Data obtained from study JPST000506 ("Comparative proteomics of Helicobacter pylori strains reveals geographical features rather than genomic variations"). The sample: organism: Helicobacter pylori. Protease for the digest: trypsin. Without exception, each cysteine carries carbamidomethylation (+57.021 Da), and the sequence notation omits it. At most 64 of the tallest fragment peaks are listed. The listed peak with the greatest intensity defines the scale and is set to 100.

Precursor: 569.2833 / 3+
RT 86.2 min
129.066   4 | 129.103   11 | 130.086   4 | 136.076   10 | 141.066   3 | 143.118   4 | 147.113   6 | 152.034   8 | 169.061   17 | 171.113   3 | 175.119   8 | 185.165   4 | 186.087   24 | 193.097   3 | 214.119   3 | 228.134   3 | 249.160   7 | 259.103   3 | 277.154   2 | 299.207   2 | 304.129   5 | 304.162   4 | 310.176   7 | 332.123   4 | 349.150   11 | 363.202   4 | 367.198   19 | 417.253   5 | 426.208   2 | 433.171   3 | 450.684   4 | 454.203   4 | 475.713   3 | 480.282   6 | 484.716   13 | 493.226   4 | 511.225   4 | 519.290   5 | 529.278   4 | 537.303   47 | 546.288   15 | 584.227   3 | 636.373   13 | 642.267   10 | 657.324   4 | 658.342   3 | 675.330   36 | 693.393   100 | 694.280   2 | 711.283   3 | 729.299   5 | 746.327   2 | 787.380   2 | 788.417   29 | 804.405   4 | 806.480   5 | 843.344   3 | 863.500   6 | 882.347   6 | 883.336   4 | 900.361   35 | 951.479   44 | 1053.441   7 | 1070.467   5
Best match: STQHGMSNGLGVGIGYK
Certainty: 50%
Alternative assignments: STQHGMSNGLGVGLGYK, 50%
The I/L forms fit the peaks equally well.
Observed mass: 1704.828 Da
Fragment annotation (best match): 129.10 is y1-H2O, 130.09 is y1-NH3, 136.08 is imm Y, 143.12 is internal-GL-CO, 147.11 is y1, 171.11 is internal-GL, 214.12 is internal-GVG, 228.13 is internal-GLG, 259.10 is internal-SNG, 310.18 is y2, 367.20 is y3, 426.21 is a4, 450.68 is b9++, 454.20 is b4, 480.28 is y4, 511.23 is b5, 537.30 is y5, 636.37 is y6, 642.27 is b6, 693.39 is y7, 711.28 is b7-H2O, 729.30 is b7, 806.48 is y8, 843.34 is b8, 863.50 is y9, 882.35 is b9-H2O, 883.34 is b9-NH3, 900.36 is b9, 1053.44 is b11-NH3, 1070.47 is b11
Probable second peptide in the scan: GQYLEEIER [z=2] - 175.12 is y1, 186.09 is b2, 304.16 is y2, 349.15 is b3, 546.29 is y4, 675.33 is y5, 788.42 is y6, 951.48 is y7